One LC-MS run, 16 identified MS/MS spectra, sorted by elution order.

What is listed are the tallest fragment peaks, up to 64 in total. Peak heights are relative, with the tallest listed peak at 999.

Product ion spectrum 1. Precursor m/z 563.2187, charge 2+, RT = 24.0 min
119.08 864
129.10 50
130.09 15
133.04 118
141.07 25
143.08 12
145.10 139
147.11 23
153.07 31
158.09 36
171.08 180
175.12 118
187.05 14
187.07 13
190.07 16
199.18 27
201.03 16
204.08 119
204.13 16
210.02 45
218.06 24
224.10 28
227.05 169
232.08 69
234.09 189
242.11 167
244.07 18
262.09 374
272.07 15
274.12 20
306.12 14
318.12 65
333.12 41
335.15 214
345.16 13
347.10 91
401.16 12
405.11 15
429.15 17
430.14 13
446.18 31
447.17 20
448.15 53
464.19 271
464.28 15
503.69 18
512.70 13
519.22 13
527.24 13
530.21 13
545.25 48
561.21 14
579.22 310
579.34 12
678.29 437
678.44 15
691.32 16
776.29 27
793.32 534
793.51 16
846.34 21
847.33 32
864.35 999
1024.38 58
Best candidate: TC(+57.02)ADVDEC(+57.02)R
How sure: 0.99
Could also be: none
Matched peaks:
m/z 133.04: C(cam) immonium
m/z 158.09: y1-NH3
m/z 175.12: y1
m/z 187.07: internal AD
m/z 204.08: internal C(+57.02)A-CO
m/z 232.08: internal C(+57.02)A
m/z 234.09: a2
m/z 244.07: b2-H2O
m/z 262.09: b2
m/z 318.12: y2-NH3
m/z 333.12: b3
m/z 335.15: y2
m/z 347.10: internal C(+57.02)AD
m/z 405.11: internal DEC(+57.02)
m/z 430.14: b4-H2O
m/z 446.18: y3-H2O
m/z 447.17: y3-NH3
m/z 448.15: b4
m/z 464.19: y3
m/z 503.69: y8-H2O²⁺
m/z 512.70: y8²⁺
m/z 561.21: y4-H2O
m/z 579.22: y4
m/z 678.29: y5
m/z 776.29: y6-NH3
m/z 793.32: y6
m/z 846.34: y7-H2O
m/z 847.33: y7-NH3
m/z 864.35: y7
m/z 1024.38: y8

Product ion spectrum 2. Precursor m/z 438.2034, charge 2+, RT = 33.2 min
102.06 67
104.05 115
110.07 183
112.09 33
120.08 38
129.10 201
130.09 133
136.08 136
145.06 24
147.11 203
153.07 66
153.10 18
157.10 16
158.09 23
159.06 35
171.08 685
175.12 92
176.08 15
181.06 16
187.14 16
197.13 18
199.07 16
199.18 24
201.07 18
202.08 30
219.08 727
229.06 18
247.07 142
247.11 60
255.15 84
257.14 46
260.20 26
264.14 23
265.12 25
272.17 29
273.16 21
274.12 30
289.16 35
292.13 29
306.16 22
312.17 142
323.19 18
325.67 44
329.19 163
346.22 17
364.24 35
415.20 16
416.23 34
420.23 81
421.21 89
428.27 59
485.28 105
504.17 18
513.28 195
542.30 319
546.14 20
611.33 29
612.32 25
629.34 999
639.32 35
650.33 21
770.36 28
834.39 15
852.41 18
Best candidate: DMSGGVGPR
How sure: 0.90
Could also be: none
Matched peaks:
m/z 104.05: M immonium
m/z 112.09: R-NH3 immonium
m/z 129.10: internal GV-CO
m/z 145.06: internal SG
m/z 157.10: internal GV
m/z 158.09: y1-NH3
m/z 175.12: y1
m/z 202.08: internal SGG
m/z 219.08: a2
m/z 229.06: b2-H2O
m/z 247.07: b2
m/z 255.15: y2-NH3
m/z 272.17: y2
m/z 312.17: y3-NH3
m/z 329.19: y3
m/z 485.28: y5
m/z 542.30: y6
m/z 611.33: y7-H2O
m/z 612.32: y7-NH3
m/z 629.34: y7

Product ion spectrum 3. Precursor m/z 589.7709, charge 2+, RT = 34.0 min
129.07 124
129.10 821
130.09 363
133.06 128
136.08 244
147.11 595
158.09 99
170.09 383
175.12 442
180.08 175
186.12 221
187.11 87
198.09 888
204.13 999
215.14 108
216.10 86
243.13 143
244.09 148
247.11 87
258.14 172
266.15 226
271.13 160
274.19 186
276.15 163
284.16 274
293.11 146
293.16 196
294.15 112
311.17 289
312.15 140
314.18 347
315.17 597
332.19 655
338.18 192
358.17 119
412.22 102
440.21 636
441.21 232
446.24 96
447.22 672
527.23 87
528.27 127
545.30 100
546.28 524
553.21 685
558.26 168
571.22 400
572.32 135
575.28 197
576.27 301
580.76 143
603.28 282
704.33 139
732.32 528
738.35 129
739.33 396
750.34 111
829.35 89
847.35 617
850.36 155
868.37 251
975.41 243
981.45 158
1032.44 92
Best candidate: (-17.03)-QSLEYENQGK
How sure: 0.99
Could also be: none
Matched peaks:
m/z 129.10: y1-H2O
m/z 130.09: y1-NH3
m/z 136.08: Y immonium
m/z 147.11: y1
m/z 186.12: y2-H2O
m/z 187.11: y2-NH3
m/z 204.13: y2
m/z 284.16: a3
m/z 294.15: b3-H2O
m/z 312.15: b3
m/z 314.18: y3-H2O
m/z 315.17: y3-NH3
m/z 332.19: y3
m/z 441.21: b4
m/z 446.24: y4
m/z 558.26: y5-NH3
m/z 575.28: y5
m/z 580.76: precursor-H2O²⁺
m/z 738.35: y6
m/z 829.35: b7-H2O
m/z 847.35: b7
m/z 850.36: y7-NH3
m/z 975.41: b8
m/z 1032.44: b9

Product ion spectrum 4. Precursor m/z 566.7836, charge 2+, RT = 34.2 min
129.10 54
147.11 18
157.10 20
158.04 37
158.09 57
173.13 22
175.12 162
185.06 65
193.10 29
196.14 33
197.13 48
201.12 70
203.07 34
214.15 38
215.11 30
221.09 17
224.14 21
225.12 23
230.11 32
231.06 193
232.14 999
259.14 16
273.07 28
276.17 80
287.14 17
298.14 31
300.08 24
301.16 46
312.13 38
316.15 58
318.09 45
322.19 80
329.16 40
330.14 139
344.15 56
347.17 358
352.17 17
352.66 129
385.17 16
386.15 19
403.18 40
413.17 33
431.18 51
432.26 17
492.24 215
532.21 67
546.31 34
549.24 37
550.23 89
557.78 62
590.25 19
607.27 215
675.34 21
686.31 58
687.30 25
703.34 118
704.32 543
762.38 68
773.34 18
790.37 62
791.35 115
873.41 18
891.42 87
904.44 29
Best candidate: QLESENSGLR
How sure: 0.90
Could also be: none
Matched peaks:
m/z 158.09: y1-NH3
m/z 175.12: y1
m/z 214.15: a2
m/z 224.14: b2-H2O
m/z 225.12: b2-NH3
m/z 432.26: y4
m/z 546.31: y5
m/z 557.78: precursor-H2O²⁺
m/z 675.34: y6
m/z 762.38: y7
m/z 873.41: y8-H2O
m/z 891.42: y8

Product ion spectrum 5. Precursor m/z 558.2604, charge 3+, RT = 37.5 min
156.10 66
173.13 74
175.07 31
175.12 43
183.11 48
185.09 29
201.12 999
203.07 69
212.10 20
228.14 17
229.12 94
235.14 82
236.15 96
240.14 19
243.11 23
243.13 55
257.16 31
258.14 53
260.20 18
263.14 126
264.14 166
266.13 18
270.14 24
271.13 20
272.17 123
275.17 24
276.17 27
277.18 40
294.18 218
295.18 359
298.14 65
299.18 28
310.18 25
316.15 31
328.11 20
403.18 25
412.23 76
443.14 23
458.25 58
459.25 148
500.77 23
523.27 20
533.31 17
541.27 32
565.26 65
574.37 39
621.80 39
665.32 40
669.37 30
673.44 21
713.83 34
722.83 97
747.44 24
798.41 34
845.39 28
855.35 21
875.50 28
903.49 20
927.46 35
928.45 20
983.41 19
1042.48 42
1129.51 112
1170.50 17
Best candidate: DIDSLSDEEKEHQK
How sure: 0.99
Could also be: none
Matched peaks:
m/z 175.07: internal DS-CO
m/z 201.12: a2
m/z 203.07: internal DS
m/z 229.12: b2
m/z 257.16: y2-H2O
m/z 258.14: y2-NH3
m/z 266.13: internal HQ
m/z 275.17: y2
m/z 316.15: a3
m/z 403.18: internal DSLS
m/z 412.23: y3
m/z 523.27: y4-H2O
m/z 541.27: y4
m/z 565.26: y9²⁺
m/z 621.80: y10²⁺
m/z 665.32: y11²⁺
m/z 669.37: y5
m/z 713.83: y12-H2O²⁺
m/z 722.83: y12²⁺
m/z 798.41: y6
m/z 927.46: y7
m/z 1042.48: y8
m/z 1129.51: y9

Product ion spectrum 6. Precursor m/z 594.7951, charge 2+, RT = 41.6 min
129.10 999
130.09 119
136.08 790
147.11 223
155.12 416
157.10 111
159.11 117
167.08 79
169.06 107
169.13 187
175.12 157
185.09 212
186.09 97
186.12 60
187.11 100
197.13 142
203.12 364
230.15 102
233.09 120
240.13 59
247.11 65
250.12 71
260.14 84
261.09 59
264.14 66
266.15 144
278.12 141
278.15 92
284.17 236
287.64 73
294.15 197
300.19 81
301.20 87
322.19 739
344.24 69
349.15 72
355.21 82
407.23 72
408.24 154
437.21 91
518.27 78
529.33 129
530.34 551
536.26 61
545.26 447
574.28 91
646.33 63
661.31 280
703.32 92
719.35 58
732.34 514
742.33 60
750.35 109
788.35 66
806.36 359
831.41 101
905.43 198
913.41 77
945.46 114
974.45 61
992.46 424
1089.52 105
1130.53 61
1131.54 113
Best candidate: VPSVC(+57.02)QYAHK
How sure: 0.99
Could also be: none
Matched peaks:
m/z 129.10: y1-H2O
m/z 130.09: y1-NH3
m/z 136.08: Y immonium
m/z 147.11: y1
m/z 169.13: a2
m/z 197.13: b2
m/z 266.15: b3-H2O
m/z 284.17: y2
m/z 355.21: y3
m/z 518.27: y4
m/z 536.26: y9-H2O²⁺
m/z 545.26: y9²⁺
m/z 646.33: y5
m/z 806.36: y6
m/z 974.45: y8-H2O
m/z 992.46: y8
m/z 1089.52: y9
Probably co-isolated: VMKQYGQNVASHDFR [z=3] - y1 175.12, y2 322.19, y3 437.21, y4 574.28, y5 661.31, y6 732.34, y7 831.41, y8 945.46, y10 1130.53

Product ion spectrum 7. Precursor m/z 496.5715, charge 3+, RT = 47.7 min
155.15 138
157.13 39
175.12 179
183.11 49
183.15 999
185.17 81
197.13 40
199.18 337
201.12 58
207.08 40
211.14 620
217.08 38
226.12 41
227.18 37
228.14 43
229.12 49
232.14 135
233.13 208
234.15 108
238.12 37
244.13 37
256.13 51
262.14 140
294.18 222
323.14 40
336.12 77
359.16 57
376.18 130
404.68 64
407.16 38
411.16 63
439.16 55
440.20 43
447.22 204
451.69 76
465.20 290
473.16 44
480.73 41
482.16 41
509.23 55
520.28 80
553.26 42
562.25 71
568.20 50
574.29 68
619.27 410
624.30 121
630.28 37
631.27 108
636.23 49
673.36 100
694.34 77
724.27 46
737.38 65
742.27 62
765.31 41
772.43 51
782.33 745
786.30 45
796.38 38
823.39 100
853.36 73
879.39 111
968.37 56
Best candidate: LIDEGHESSPEFK
How sure: 0.90
Could also be: none
Matched peaks:
m/z 199.18: a2
m/z 227.18: b2
m/z 294.18: y2
m/z 480.73: y8²⁺
m/z 509.23: y9²⁺
m/z 520.28: y4
m/z 631.27: y11²⁺
m/z 694.34: y6
m/z 823.39: y7

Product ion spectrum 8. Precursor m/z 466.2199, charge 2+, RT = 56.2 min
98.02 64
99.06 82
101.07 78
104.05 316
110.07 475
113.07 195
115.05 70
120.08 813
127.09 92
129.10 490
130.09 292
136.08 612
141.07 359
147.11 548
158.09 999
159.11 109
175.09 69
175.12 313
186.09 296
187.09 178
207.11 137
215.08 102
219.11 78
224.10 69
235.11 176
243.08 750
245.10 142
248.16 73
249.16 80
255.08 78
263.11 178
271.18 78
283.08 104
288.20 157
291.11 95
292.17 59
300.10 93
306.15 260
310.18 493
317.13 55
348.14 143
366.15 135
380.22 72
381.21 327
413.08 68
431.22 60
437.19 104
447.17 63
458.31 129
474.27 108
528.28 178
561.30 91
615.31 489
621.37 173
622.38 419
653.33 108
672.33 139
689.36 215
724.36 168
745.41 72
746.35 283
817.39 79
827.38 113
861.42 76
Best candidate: NAMSFAYK
How sure: 0.99
Could also be: none
Matched peaks:
m/z 104.05: M immonium
m/z 120.08: F immonium
m/z 129.10: y1-H2O
m/z 130.09: y1-NH3
m/z 136.08: Y immonium
m/z 147.11: y1
m/z 158.09: a2
m/z 186.09: b2
m/z 207.11: internal SF-CO
m/z 219.11: internal FA
m/z 235.11: internal SF
m/z 292.17: y2-H2O
m/z 300.10: b3-NH3
m/z 306.15: internal SFA
m/z 310.18: y2
m/z 317.13: b3
m/z 348.14: internal MSF-H2O
m/z 366.15: internal MSF
m/z 381.21: y3
m/z 437.19: internal AMSF
m/z 528.28: y4
m/z 615.31: y5
m/z 746.35: y6
m/z 817.39: y7

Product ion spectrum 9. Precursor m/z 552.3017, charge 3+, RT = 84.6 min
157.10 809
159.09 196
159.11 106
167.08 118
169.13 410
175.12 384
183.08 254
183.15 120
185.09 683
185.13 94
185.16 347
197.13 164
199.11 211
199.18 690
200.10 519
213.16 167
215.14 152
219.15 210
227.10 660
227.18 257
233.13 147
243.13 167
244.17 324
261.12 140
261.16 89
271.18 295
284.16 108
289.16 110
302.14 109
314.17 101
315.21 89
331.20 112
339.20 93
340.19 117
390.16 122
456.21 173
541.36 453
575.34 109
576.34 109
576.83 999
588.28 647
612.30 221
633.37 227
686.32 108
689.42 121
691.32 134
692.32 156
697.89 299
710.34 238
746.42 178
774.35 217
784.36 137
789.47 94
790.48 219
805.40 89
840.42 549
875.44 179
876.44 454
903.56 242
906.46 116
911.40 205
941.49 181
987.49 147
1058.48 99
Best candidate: YPEIPLQASDPLRR
How sure: 0.90
Could also be: none
Matched peaks:
m/z 175.12: y1
m/z 233.13: a2
m/z 261.12: b2
m/z 271.18: y4²⁺
m/z 339.20: internal PLQ
m/z 340.19: internal PEI
m/z 390.16: b3
m/z 541.36: y4
m/z 576.83: y10²⁺
m/z 612.30: internal PLQASD
m/z 633.37: y11²⁺
m/z 697.89: y12²⁺
m/z 746.42: y13²⁺

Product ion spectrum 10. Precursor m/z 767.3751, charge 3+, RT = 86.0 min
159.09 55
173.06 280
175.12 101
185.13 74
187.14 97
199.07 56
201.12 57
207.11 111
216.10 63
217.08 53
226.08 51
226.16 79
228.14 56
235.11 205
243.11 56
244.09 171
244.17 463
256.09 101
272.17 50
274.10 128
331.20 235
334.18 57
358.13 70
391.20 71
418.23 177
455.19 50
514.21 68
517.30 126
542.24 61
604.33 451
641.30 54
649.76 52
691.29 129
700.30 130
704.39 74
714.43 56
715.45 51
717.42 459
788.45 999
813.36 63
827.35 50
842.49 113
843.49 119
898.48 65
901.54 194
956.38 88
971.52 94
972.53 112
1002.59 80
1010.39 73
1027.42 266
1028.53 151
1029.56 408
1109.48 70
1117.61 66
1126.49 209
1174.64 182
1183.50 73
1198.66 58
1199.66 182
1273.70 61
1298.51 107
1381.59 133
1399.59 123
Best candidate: DGANQGFHEAVGDTIALSVSSPK
How sure: 0.99
Could also be: none
Matched peaks:
m/z 173.06: b2
m/z 185.13: internal IA
m/z 199.07: internal DT-H2O
m/z 201.12: internal LS
m/z 216.10: a3
m/z 217.08: internal DT
m/z 226.08: b3-H2O
m/z 226.16: y2-H2O
m/z 228.14: internal AVG
m/z 243.11: internal NQ
m/z 244.09: b3
m/z 244.17: y2
m/z 256.09: internal GDT-H2O
m/z 274.10: internal GDT
m/z 331.20: y3
m/z 358.13: b4
m/z 418.23: y4
m/z 514.21: b10²⁺
m/z 517.30: y5
m/z 604.33: y6
m/z 691.29: b14-H2O²⁺
m/z 700.30: b14²⁺
m/z 717.42: y7
m/z 788.45: y8
m/z 827.35: b8
m/z 901.54: y9
m/z 956.38: b9
m/z 1002.59: y10
m/z 1010.39: b10-NH3
m/z 1027.42: b10
m/z 1117.61: y11
m/z 1126.49: b11
m/z 1174.64: y12
m/z 1183.50: b12
m/z 1273.70: y13
m/z 1381.59: b14-H2O
m/z 1399.59: b14

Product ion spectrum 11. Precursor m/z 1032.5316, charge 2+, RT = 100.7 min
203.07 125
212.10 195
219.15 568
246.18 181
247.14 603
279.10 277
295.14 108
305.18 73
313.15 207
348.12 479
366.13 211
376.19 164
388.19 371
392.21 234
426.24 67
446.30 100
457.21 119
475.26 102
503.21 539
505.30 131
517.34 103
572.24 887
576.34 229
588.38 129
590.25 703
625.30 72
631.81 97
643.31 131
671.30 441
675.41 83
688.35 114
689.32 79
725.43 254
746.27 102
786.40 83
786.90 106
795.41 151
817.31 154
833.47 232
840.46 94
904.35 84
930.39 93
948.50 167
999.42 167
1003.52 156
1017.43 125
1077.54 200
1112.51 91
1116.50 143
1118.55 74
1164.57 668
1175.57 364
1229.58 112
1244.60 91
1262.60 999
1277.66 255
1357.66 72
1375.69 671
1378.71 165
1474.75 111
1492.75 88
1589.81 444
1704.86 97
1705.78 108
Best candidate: VFLDPNTLSEDGTVALSGTK
How sure: 0.99
Could also be: none
Matched peaks:
m/z 219.15: a2
m/z 247.14: b2
m/z 295.14: internal PNT-H2O
m/z 305.18: y3
m/z 313.15: internal PNT
m/z 376.19: internal FLD
m/z 392.21: y4
m/z 426.24: internal PNTL
m/z 475.26: b4
m/z 505.30: y5
m/z 576.34: y6
m/z 675.41: y7
m/z 786.40: y16-H2O²⁺
m/z 786.90: y16-NH3²⁺
m/z 795.41: y16²⁺
m/z 833.47: y9
m/z 948.50: y10
m/z 1077.54: y11
m/z 1164.57: y12
m/z 1277.66: y13
m/z 1378.71: y14
m/z 1474.75: y15-H2O
m/z 1492.75: y15
m/z 1589.81: y16

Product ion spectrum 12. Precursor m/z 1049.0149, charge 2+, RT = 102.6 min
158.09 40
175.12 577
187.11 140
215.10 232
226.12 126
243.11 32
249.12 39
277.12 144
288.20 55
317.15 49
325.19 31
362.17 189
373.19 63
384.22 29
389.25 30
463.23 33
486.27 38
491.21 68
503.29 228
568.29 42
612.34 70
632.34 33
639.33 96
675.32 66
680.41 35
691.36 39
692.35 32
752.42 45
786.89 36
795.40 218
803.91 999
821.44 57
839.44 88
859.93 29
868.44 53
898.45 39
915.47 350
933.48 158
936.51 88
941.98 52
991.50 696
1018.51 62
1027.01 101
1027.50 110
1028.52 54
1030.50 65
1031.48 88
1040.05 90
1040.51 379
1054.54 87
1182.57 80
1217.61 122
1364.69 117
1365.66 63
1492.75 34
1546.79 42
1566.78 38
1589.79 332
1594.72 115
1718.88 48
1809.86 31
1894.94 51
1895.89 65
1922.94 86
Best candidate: DVFEPQFYRPWENTLR
How sure: 0.99
Could also be: none
Matched peaks:
m/z 158.09: y1-NH3
m/z 175.12: y1
m/z 187.11: a2
m/z 215.10: b2
m/z 226.12: internal PQ
m/z 249.12: internal FE-CO
m/z 277.12: internal FE
m/z 288.20: y2
m/z 362.17: b3
m/z 373.19: internal PQF
m/z 389.25: y3
m/z 486.27: y4-NH3
m/z 491.21: b4
m/z 503.29: y4
m/z 632.34: y5
m/z 691.36: y10²⁺
m/z 692.35: internal PQFYR
m/z 795.40: y12-NH3²⁺
m/z 803.91: y12²⁺
m/z 859.93: y13-NH3²⁺
m/z 868.44: y13²⁺
m/z 898.45: y7-NH3
m/z 915.47: y7
m/z 941.98: y14²⁺
m/z 991.50: y15²⁺
m/z 1040.51: precursor-NH3²⁺
m/z 1054.54: y8-NH3
m/z 1182.57: b9
m/z 1217.61: y9-NH3
m/z 1364.69: y10-NH3
m/z 1492.75: y11-NH3
m/z 1589.79: y12-NH3
m/z 1594.72: b12
m/z 1809.86: b14
m/z 1922.94: b15

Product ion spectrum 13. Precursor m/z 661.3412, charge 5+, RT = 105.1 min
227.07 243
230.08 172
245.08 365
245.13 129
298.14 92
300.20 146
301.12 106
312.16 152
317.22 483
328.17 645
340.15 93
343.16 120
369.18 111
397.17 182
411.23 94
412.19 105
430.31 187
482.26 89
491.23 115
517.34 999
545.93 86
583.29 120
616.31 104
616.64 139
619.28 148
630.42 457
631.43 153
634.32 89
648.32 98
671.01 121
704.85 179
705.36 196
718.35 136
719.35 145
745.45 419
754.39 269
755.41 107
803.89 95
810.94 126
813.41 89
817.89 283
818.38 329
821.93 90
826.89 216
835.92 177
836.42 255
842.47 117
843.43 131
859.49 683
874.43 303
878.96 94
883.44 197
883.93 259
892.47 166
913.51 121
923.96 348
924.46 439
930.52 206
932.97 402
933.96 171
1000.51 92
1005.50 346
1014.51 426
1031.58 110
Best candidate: EDIGINLHHYHWHLVYPFTANDLSIVAK
How sure: 0.99
Could also be: none
Matched peaks:
m/z 227.07: b2-H2O
m/z 230.08: internal ND
m/z 245.08: b2
m/z 245.13: internal PF
m/z 300.20: y3-NH3
m/z 301.12: internal AND
m/z 317.22: y3
m/z 340.15: b3-H2O
m/z 343.16: internal NDL
m/z 397.17: b4-H2O
m/z 430.31: y4
m/z 517.34: y5
m/z 630.42: y6
m/z 745.45: y7
m/z 817.89: b13-H2O²⁺
m/z 818.38: b13-NH3²⁺
m/z 826.89: b13²⁺
m/z 842.47: y8-NH3
m/z 859.49: y8
m/z 883.44: b14²⁺
m/z 892.47: b8
m/z 913.51: y9-NH3
m/z 923.96: b15-H2O²⁺
m/z 924.46: b15-NH3²⁺
m/z 930.52: y9
m/z 932.97: b15²⁺
m/z 1005.50: b16-H2O²⁺
m/z 1014.51: b16²⁺
m/z 1031.58: y10

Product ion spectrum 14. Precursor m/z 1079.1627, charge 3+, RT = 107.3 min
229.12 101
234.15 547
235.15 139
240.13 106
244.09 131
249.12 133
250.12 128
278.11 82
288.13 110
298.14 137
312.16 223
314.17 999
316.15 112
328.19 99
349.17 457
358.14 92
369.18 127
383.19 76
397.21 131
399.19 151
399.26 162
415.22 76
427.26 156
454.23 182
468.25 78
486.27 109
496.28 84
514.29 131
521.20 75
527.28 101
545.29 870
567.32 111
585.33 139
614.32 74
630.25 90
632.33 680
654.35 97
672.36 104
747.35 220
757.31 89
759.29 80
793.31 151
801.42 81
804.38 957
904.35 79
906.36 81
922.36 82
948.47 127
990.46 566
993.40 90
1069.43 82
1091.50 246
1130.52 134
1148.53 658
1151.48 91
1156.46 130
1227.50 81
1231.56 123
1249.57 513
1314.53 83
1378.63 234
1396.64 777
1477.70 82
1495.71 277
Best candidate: VVDLSASFEGSQDQNYVFTGTWGDSPVDSK
How sure: 0.99
Could also be: none
Matched peaks:
m/z 229.12: internal DL
m/z 234.15: y2
m/z 244.09: internal QD
m/z 249.12: internal FT
m/z 250.12: internal NY-CO
m/z 278.11: internal NY
m/z 288.13: internal TW
m/z 298.14: internal DLS-H2O
m/z 312.16: internal PVD
m/z 314.17: b3
m/z 316.15: internal DLS
m/z 328.19: internal VDL
m/z 349.17: y3
m/z 358.14: internal DQN
m/z 399.19: internal DSPV
m/z 399.26: a4
m/z 427.26: b4
m/z 496.28: b5-H2O
m/z 514.29: b5
m/z 521.20: internal DQNY
m/z 527.28: y5-H2O
m/z 545.29: y5
m/z 567.32: b6-H2O
m/z 632.33: y6
m/z 654.35: b7-H2O
m/z 672.36: b7
m/z 747.35: y7
m/z 801.42: b8-H2O
m/z 804.38: y8
m/z 948.47: b9
m/z 990.46: y9
m/z 1091.50: y10
m/z 1130.52: y11-H2O
m/z 1148.53: y11
m/z 1231.56: y12-H2O
m/z 1249.57: y12
m/z 1378.63: y13-H2O
m/z 1396.64: y13
m/z 1477.70: y14-H2O
m/z 1495.71: y14

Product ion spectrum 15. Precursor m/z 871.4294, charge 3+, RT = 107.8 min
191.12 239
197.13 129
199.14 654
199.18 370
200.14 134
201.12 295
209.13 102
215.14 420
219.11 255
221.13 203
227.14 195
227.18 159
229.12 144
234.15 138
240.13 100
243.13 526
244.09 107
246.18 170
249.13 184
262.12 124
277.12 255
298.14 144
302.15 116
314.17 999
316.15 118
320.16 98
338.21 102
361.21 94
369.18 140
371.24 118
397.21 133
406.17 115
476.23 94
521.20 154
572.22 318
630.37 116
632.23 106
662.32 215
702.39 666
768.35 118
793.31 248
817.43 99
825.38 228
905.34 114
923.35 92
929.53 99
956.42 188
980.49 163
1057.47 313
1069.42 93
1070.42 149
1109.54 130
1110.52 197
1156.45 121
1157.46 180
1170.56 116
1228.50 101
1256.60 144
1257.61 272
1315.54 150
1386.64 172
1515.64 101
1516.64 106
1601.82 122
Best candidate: FATFEQSTVWEDELGKNPWLSK
How sure: 0.90
Could also be: none
Matched peaks:
m/z 191.12: a2
m/z 219.11: b2
m/z 234.15: y2
m/z 302.15: b3-H2O
m/z 320.16: b3
m/z 630.37: y5
m/z 929.53: y8
m/z 1601.82: y13
Probably co-isolated: EILEFEYDPSFPVR [z=2] - b2 243.13, y3 371.24, y6 702.39, y7 817.43, y8 980.49, y9 1109.54, y10 1256.60

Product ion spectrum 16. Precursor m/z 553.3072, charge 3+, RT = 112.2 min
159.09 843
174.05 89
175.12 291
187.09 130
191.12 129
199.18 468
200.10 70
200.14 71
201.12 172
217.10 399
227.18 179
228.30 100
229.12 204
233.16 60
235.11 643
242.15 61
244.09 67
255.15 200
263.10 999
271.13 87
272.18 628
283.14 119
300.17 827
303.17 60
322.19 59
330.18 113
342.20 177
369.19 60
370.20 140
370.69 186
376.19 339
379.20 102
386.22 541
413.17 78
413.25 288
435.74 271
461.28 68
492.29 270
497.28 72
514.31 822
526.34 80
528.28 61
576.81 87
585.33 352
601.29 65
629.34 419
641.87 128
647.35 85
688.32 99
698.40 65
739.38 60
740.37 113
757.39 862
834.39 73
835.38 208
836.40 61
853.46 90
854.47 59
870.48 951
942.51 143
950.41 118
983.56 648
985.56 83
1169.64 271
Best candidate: FDLLWLIQDKPNR
How sure: 0.99
Could also be: none
Matched peaks:
m/z 159.09: W immonium
m/z 175.12: y1
m/z 199.18: internal LL-CO
m/z 201.12: internal DL-CO
m/z 227.18: internal LL
m/z 229.12: internal DL
m/z 235.11: a2
m/z 242.15: internal IQ
m/z 244.09: internal QD
m/z 263.10: b2
m/z 272.18: internal LW-CO
m/z 300.17: internal LW
m/z 342.20: internal DLL
m/z 369.19: y3-NH3
m/z 370.20: y6-H2O²⁺
m/z 370.69: y6-NH3²⁺
m/z 376.19: b3
m/z 379.20: y6²⁺
m/z 386.22: y3
m/z 413.25: internal LLW
m/z 435.74: y7²⁺
m/z 492.29: y8²⁺
m/z 514.31: y4
m/z 526.34: internal LLWL
m/z 576.81: y9-NH3²⁺
m/z 585.33: y9²⁺
m/z 629.34: y5
m/z 641.87: y10²⁺
m/z 739.38: y6-H2O
m/z 740.37: y6-NH3
m/z 757.39: y6
m/z 853.46: y7-NH3
m/z 870.48: y7
m/z 983.56: y8
m/z 1169.64: y9

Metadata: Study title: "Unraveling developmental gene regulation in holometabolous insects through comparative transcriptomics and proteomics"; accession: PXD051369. Sample organism: Bombyx mori. Recorded for this sample: material: whole animal; time: egg, freshly laid (white); stage: egg. Digestion enzyme: trypsin. Fragmentation was carried out by HCD, with Orbitrap Exploris 480 as the instrument.